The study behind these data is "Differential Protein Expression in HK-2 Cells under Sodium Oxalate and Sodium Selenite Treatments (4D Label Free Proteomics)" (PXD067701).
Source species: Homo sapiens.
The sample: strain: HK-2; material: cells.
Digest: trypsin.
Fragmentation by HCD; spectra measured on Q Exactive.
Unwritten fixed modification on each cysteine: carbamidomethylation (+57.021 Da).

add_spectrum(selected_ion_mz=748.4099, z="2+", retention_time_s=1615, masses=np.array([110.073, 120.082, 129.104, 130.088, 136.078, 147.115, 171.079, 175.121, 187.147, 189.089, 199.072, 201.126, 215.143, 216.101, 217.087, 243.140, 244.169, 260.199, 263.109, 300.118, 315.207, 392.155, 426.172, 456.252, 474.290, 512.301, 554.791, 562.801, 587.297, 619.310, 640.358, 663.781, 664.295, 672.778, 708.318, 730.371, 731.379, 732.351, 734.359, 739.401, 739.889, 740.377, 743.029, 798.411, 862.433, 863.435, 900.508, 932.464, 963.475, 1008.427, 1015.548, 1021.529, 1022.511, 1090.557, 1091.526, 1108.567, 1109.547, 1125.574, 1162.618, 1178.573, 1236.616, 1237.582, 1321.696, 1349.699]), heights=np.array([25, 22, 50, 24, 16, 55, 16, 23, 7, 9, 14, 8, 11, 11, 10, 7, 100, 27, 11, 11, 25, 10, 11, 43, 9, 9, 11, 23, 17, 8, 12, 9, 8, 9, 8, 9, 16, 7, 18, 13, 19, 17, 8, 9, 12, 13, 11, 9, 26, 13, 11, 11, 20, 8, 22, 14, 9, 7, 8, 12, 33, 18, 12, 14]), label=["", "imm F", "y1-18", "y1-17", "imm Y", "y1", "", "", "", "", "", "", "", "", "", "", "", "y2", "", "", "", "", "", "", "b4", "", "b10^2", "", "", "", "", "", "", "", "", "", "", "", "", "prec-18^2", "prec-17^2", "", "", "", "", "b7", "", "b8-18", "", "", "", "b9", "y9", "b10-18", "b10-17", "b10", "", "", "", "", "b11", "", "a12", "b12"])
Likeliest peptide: LGFRPEYSASQLK, probability 85%
PTMs: none
Formula: C68H106N18O20
Calculated monoisotopic mass: 1494.7831 Da
Error: +14.8 ppm
Intensity explained: 38%
Bonds covered: 6 of 12
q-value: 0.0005
From protein: Poly [ADP-ribose] polymerase 1 (PARP1, P09874)
Residues: 170-182
Organism: Homo sapiens
Observed mass: 1494.805 Da